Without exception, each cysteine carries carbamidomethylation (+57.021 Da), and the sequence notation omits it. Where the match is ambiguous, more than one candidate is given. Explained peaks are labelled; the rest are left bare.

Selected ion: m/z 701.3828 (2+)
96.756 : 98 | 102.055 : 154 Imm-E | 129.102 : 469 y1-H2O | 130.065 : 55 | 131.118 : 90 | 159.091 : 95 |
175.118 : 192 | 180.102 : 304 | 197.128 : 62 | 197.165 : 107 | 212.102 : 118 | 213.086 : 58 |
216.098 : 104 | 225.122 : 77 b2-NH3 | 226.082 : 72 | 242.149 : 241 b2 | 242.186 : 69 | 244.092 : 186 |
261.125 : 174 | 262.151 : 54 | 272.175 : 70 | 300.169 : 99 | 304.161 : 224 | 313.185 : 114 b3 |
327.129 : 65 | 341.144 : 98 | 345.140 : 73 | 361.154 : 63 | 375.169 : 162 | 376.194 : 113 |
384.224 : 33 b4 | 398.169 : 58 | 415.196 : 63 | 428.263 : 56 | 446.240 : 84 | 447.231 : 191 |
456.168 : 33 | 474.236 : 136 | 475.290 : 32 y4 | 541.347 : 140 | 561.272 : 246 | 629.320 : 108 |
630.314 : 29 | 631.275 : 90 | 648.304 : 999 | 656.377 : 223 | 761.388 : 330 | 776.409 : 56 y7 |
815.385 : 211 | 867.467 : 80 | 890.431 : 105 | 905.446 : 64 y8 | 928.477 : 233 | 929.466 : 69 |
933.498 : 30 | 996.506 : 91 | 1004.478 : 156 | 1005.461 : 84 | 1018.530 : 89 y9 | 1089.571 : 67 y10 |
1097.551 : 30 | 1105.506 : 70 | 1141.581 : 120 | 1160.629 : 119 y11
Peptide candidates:
1. LQAALESDVNTLK - 0.90
PTMs: none
Formula: C60H104N16O22
Theoretical neutral mass: 1400.7511 Da
Intensity explained: 18%
Backbone bonds with an ion: 6 of 12
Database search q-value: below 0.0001
Residues whose order the peaks leave open: L1-Q2, S7-V9, N10-K13
Likely interfering peptide: KIWLDPNETNEISNANSR, 3+, precursor 701.01. Ions: y1 175.12, b2 242.19, y2 262.15, y3 376.19, b3 428.26, y4 447.23, b4 541.35, y5 561.27, y6 648.30, b5 656.38, y7 761.39, b7 867.47, y8 890.43, b8 996.51, b9 1097.55

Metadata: The sample was taken from Trichoplax sp. H2. The sample: material: whole animals. The digestion used trypsin. Recorded with HCD fragmentation (instrument: Q Exactive).